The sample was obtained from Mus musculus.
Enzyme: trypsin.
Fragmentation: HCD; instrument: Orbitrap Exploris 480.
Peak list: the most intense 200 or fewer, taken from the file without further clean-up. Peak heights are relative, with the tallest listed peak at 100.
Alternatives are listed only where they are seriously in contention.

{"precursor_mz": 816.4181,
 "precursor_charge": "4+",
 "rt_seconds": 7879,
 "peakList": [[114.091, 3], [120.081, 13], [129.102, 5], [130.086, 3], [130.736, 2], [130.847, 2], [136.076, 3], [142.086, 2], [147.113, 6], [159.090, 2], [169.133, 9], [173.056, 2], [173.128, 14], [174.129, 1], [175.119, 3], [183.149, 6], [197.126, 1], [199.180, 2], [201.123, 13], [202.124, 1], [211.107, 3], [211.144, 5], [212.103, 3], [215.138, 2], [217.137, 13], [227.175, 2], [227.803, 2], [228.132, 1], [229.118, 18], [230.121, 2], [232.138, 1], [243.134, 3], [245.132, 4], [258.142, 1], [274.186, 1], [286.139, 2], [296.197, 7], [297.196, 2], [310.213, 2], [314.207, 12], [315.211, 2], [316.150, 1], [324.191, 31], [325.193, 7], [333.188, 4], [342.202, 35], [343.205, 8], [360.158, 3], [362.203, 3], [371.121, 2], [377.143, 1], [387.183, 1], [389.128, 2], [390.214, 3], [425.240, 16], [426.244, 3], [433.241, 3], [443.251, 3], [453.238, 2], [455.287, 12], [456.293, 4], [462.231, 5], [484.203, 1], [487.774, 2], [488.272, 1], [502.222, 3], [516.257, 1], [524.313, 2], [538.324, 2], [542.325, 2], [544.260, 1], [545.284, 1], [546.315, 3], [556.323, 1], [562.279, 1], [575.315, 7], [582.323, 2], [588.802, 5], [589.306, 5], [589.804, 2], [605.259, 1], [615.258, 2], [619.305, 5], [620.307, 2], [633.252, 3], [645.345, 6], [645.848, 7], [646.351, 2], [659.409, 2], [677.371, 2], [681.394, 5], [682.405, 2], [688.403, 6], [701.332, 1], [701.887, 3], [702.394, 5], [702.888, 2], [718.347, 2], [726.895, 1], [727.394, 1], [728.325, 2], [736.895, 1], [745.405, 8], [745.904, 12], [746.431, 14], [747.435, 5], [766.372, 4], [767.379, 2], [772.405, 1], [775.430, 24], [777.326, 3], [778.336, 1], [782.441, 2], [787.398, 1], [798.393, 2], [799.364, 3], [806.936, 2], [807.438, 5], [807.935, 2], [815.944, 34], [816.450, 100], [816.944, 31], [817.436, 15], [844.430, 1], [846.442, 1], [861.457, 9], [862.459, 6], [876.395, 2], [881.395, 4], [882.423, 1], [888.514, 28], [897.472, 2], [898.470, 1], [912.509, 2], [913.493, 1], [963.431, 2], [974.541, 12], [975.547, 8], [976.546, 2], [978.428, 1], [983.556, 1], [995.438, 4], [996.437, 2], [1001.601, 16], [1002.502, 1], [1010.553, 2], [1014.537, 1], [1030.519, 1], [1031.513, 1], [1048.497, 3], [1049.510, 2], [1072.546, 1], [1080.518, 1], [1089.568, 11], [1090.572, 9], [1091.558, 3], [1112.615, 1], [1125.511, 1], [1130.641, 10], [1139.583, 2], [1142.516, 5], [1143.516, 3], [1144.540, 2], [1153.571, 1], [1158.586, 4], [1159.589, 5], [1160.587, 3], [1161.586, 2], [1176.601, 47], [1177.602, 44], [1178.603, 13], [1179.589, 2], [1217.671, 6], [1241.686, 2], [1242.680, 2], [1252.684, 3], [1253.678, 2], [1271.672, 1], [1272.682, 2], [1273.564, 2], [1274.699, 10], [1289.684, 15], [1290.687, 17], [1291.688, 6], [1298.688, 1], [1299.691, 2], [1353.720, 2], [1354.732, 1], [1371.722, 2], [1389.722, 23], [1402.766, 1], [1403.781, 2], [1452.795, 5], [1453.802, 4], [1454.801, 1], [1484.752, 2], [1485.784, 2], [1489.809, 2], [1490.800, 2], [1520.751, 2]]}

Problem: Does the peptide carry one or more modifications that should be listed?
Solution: None.

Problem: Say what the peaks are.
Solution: 120.08 Imm-F | 129.10 y(1)-H2O | 130.09 y(1)-NH3 | 147.11 y(1) | 173.13 a(2) | 174.13 a(2) M+1 | 201.12 b(2) | 202.12 b(2) M+1 | 258.14 y(2)-NH3 | 296.20 b(3)-H2O | 310.21 int. VPI | 314.21 b(3) | 315.21 b(3) M+1 | 324.19 int. VLE-H2O | 325.19 int. VLE-H2O M+1 | 342.20 int. VLE | 343.21 int. VLE M+1 | 360.16 int. DIM | 362.20 y(3) | 377.14 int. FND | 425.24 b(4)-H2O | 426.24 b(4)-H2O M+1 | 433.24 y(4) | 443.25 b(4) | 455.29 int. VLEI | 456.29 int. VLEI M+1 | 538.32 b(5)-H2O | 562.28 y(5) | 582.32 int. PKVEQ | 619.31 y(6) | 620.31 y(6) M+1 | 677.37 b(12)++ | 681.39 int. PKVEQV | 726.90 b(13)++ | 727.39 b(13)++ M+1 | 766.37 y(7) | 767.38 y(7) M+1 | 772.41 b(7) | 775.43 b(14)++ | 881.40 y(8) | 978.43 y(9)-NH3 | 995.44 y(9) | 996.44 y(9) M+1 | 1142.52 y(10) | 1143.52 y(10) M+1 | 1273.56 y(11) | 1353.72 b(12) | 1354.73 b(12) M+1 | 1452.80 b(13) | 1453.80 b(13) M+1 | 1454.80 b(13) M+2

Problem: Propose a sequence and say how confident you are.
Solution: {"TVLEIDTPKVEQVPIVDIMFNDFGEASQK": "confident"}